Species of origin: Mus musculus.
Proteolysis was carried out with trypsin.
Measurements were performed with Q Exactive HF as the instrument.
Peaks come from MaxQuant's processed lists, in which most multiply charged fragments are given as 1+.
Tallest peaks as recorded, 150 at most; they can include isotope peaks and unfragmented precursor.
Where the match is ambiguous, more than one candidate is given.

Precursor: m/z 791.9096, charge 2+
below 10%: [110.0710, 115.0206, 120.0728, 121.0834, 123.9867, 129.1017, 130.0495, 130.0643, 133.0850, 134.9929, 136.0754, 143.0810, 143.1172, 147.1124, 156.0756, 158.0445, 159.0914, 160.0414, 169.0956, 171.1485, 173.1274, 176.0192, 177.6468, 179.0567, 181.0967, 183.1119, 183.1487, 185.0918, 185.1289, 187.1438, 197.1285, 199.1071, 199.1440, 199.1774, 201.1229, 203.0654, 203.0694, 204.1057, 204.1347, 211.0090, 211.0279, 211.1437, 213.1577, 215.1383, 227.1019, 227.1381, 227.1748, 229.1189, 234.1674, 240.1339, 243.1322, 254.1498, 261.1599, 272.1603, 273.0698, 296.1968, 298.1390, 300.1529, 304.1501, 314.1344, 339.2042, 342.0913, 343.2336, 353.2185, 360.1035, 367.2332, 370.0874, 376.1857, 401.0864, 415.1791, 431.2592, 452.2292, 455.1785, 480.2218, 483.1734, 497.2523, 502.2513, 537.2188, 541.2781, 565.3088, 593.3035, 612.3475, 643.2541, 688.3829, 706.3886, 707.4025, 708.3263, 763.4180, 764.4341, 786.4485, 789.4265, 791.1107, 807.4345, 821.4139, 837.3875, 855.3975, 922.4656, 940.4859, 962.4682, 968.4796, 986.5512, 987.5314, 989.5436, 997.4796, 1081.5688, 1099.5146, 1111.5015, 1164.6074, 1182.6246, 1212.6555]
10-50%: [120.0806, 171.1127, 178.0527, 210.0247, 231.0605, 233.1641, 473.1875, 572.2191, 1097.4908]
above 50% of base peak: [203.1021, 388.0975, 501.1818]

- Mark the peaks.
  y2 (203.10); imm. F (120.08); a2 (233.16); internal PTGSHL (593.30); b8 (855.40); b10 (1081.57); imm. H (110.07); b2 (261.16); b9 (968.48); b3 (376.19); y2 iso1 (204.11); b11 (1182.62); y2-H2O (185.09); y3 (304.15); a9 (940.49); y5 (502.25); b8-H2O (837.39); internal PTGSH (480.22); internal TPT (300.15); internal DPT (314.13); b11-H2O (1164.61); imm. F iso1 (121.08); a2 iso1 (234.17)

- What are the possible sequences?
  FLDPTGSHLITPTPS
Reliability: 0.99
Other possibilities: none in contention

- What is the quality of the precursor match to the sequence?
  Expected m/z 791.9092; deviation +0.5 ppm.

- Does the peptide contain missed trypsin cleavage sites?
  None.